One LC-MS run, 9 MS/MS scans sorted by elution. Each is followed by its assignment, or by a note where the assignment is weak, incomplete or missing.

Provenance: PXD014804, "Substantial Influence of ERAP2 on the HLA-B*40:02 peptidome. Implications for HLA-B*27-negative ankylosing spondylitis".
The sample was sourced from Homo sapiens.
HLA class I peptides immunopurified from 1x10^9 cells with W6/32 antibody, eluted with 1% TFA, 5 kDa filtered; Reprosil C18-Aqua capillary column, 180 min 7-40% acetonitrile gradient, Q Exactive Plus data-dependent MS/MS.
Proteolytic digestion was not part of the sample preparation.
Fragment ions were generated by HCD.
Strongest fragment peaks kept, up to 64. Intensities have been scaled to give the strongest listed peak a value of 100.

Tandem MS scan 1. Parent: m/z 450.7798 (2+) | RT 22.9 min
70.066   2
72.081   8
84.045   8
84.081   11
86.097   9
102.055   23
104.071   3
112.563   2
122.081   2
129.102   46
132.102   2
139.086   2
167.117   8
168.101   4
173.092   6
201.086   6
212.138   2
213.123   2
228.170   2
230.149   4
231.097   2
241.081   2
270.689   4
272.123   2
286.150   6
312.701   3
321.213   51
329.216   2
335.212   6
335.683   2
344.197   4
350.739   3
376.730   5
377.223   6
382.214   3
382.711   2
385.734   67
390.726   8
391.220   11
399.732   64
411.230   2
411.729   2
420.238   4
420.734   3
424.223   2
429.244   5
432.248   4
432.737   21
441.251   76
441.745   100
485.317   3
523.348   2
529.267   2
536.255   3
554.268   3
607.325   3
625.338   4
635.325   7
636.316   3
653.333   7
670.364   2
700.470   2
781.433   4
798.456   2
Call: AEAVKKAAL (speculative)
Measured neutral mass: 899.545 Da
Assignments:
132.102 → y1
700.470 → y7
350.739 → y7²⁺
201.086 → b2
272.123 → b3
173.092 → a2
72.081 → Imm-V
84.045 → Imm-E-H2O
84.081 → Imm-K-NH3
86.097 → Imm-L/I
102.055 → Imm-E

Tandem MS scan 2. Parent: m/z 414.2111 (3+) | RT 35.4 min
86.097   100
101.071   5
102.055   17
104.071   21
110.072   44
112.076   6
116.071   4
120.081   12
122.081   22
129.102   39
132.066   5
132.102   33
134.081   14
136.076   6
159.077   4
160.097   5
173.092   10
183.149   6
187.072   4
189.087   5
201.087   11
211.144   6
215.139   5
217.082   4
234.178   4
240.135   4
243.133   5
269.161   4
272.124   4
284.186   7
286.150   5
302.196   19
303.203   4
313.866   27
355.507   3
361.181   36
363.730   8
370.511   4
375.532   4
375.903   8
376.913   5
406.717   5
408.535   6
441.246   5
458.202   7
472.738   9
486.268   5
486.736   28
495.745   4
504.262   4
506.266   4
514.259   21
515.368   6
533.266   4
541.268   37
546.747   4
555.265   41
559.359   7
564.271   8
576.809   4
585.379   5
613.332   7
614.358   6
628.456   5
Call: SERERWQHL (good)
Calculated mass: 1239.6109 Da
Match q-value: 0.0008
Measured neutral mass: 1239.611 Da
Assignments:
132.102 → y1
269.161 → y2
217.082 → b2
486.736 → b7²⁺
555.265 → b8²⁺
504.262 → y7-NH3²⁺
546.747 → b8-NH3²⁺
189.087 → a2
408.535 → precursor-NH3³⁺
86.097 → Imm-L/I
101.071 → Imm-Q
102.055 → Imm-E
110.072 → Imm-H

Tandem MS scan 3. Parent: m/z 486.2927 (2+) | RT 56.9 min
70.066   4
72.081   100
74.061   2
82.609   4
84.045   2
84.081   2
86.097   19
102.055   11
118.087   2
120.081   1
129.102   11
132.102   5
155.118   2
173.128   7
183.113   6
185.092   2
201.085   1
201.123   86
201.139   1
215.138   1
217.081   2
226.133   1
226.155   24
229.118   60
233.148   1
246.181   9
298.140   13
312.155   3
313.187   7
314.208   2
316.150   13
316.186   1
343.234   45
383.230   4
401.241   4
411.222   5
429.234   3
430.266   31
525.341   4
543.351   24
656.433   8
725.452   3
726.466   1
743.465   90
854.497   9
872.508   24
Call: VESIISPKV (firm)
Calculated mass: 970.5699 Da
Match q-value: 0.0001
Measured neutral mass: 970.571 Da
Assignments:
118.087 → y1
246.181 → y2
343.234 → y3
430.266 → y4
543.351 → y5
656.433 → y6
743.465 → y7
872.508 → y8
229.118 → b2
316.150 → b3
429.234 → b4
854.497 → b8
525.341 → y5-H2O
725.452 → y7-H2O
298.140 → b3-H2O
411.222 → b4-H2O
201.123 → a2
401.241 → a4
185.092 → int SP
217.081 → int ES
226.155 → int PK
313.187 → int SPK
314.208 → int SII
70.066 → Imm-P
72.081 → Imm-V
84.045 → Imm-E-H2O
84.081 → Imm-K-NH3
86.097 → Imm-L/I
102.055 → Imm-E

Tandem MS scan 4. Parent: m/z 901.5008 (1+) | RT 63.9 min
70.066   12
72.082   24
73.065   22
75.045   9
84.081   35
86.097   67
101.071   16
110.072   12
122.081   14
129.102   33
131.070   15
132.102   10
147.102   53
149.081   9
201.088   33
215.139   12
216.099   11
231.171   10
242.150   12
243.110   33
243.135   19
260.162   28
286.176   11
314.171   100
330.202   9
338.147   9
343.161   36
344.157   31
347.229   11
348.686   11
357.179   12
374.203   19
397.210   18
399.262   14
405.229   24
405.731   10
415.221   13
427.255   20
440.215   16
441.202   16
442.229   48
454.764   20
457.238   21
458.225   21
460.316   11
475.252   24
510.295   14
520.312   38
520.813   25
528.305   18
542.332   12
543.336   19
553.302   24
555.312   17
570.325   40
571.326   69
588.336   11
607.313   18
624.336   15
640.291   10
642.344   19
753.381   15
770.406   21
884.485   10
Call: AEIITNQI (firm)
Calculated mass: 900.4916 Da
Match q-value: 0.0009
Measured neutral mass: 900.494 Da
Assignments:
132.102 → y1
260.162 → y2
374.203 → y3
475.252 → y4
588.336 → y5
201.088 → b2
314.171 → b3
427.255 → b4
528.305 → b5
642.344 → b6
770.406 → b7
242.150 → y2-H2O
457.238 → y4-H2O
458.225 → y4-NH3
570.325 → y5-H2O
510.295 → b5-H2O
624.336 → b6-H2O
753.381 → b7-NH3
286.176 → a3
399.262 → a4
344.157 → int TNQ
86.097 → Imm-L/I
101.071 → Imm-Q

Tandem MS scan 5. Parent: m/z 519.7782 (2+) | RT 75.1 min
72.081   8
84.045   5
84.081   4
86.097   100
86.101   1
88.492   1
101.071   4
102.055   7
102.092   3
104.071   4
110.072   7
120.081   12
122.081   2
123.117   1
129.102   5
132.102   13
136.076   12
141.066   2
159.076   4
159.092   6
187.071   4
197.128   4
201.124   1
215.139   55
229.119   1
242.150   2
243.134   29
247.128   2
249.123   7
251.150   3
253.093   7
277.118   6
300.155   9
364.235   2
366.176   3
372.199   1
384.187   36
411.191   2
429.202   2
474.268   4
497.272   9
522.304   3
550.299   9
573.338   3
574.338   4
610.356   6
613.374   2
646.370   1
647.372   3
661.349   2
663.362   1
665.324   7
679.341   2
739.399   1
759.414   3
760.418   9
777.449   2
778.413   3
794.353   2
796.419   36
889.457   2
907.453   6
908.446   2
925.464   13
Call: LEGELIHDL (firm)
Calculated mass: 1037.5393 Da
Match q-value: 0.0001
Measured neutral mass: 1037.542 Da
Assignments:
132.102 → y1
247.128 → y2
384.187 → y3
497.272 → y4
610.356 → y5
739.399 → y6
796.419 → y7
925.464 → y8
243.134 → b2
300.155 → b3
429.202 → b4
907.453 → b8
229.119 → y2-H2O
366.176 → y3-H2O
778.413 → y7-H2O
411.191 → b4-H2O
215.139 → a2
159.076 → int EG-CO
187.071 → int EG
251.150 → int IH
253.093 → int HD
364.235 → int LIH
84.045 → Imm-E-H2O
86.097 → Imm-L/I
102.055 → Imm-E
110.072 → Imm-H

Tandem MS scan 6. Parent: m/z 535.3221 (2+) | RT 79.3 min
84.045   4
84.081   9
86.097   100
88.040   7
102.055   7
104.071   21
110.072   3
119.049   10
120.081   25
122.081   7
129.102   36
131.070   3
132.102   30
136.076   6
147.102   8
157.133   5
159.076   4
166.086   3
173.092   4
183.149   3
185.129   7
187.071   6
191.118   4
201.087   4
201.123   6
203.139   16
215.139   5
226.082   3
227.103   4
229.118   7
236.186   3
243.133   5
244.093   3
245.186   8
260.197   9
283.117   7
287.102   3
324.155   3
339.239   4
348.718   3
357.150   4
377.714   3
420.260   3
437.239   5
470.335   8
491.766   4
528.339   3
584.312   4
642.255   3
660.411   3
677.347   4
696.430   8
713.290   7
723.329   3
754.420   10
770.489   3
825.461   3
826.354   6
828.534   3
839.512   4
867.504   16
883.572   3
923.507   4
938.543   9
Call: GELQRVALAL (firm)
Calculated mass: 1068.6291 Da
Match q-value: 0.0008
Measured neutral mass: 1068.630 Da
Assignments:
132.102 → y1
203.139 → y2
770.489 → y7
883.572 → y8
187.071 → b2
584.312 → b5
754.420 → b7
377.714 → b7²⁺
867.504 → b8
938.543 → b9
185.129 → y2-H2O
159.076 → a2
839.512 → a8
84.045 → Imm-E-H2O
86.097 → Imm-L/I
102.055 → Imm-E

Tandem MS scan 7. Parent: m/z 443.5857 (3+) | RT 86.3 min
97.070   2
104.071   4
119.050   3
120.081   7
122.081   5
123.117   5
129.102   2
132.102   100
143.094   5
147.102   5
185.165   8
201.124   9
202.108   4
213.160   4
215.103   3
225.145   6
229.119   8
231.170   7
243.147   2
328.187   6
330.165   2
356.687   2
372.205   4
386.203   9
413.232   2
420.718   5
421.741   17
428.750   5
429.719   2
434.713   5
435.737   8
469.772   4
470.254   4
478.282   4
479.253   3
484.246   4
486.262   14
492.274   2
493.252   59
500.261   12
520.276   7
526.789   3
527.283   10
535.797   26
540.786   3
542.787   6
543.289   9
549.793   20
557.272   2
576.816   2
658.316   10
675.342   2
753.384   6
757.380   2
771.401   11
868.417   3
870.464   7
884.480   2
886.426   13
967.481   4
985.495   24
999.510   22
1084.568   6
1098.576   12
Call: REKEDLVDLVL (firm)
Calculated mass: 1327.7347 Da
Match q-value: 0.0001
Measured neutral mass: 1327.735 Da
Assignments:
132.102 → y1
231.170 → y2
543.289 → b4
658.316 → b5
771.401 → b6
386.203 → b6²⁺
870.464 → b7
435.737 → b7²⁺
985.495 → b8
493.252 → b8²⁺
1098.576 → b9
549.793 → b9²⁺
213.160 → y2-H2O
753.384 → b6-H2O
967.481 → b8-H2O
484.246 → b8-H2O²⁺
540.786 → b9-H2O²⁺
201.124 → int DL-CO
215.103 → int VD
229.119 → int DL
328.187 → int DLV

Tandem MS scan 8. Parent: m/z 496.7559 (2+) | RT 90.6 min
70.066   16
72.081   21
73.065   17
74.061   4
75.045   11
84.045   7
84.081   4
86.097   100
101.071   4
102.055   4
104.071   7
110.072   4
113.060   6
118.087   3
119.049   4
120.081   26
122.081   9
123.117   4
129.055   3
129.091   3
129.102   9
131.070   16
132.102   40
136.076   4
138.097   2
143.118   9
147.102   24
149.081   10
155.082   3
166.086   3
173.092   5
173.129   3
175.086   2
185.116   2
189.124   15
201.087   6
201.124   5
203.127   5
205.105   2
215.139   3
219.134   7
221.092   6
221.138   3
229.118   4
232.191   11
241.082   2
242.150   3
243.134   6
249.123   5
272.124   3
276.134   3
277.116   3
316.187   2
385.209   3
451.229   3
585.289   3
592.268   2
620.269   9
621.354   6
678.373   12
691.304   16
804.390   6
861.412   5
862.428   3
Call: (pyro)-QEIEHALGL (firm)
Calculated mass: 991.4975 Da
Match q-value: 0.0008
Measured neutral mass: 991.497 Da
Assignments:
132.102 → y1
189.124 → y2
241.082 → b2
620.269 → b5
691.304 → b6
804.390 → b7
861.412 → b8
84.045 → a1
242.150 → int ALG
451.229 → int IEHA
86.097 → Imm-L/I
101.071 → Imm-Q
102.055 → Imm-E
110.072 → Imm-H

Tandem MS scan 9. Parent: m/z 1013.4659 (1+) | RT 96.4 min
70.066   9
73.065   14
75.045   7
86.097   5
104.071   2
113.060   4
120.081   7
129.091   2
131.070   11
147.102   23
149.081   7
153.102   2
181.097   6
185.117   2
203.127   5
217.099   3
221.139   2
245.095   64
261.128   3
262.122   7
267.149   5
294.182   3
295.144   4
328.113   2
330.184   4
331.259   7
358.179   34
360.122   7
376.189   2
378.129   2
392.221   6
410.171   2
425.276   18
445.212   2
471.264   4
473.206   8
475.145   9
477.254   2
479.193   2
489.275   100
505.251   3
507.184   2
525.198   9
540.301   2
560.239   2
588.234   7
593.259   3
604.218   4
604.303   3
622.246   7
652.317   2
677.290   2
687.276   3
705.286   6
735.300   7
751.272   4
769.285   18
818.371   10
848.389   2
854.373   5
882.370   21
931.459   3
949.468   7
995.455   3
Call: FFDDPM(ox)LL (firm)
Calculated mass: 1012.4576 Da
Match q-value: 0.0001
Measured neutral mass: 1012.459 Da
Assignments:
392.221 → y3
489.275 → y4
604.303 → y5
295.144 → b2
410.171 → b3
525.198 → b4
622.246 → b5
769.285 → b6
882.370 → b7
425.276 → y4-CH4SO
471.264 → y4-H2O
540.301 → y5-CH4SO
848.389 → y7-H2O
507.184 → b4-H2O
705.286 → b6-CH4SO
751.272 → b6-H2O
818.371 → b7-CH4SO
267.149 → a2
854.373 → a7
949.468 → precursor-CH4SO
995.455 → precursor-H2O
328.113 → int DDP
358.179 → int PM(ox)L
360.122 → int DPM(ox)
378.129 → int FDD
473.206 → int DPM(ox)L
70.066 → Imm-P
86.097 → Imm-L/I
120.081 → Imm-F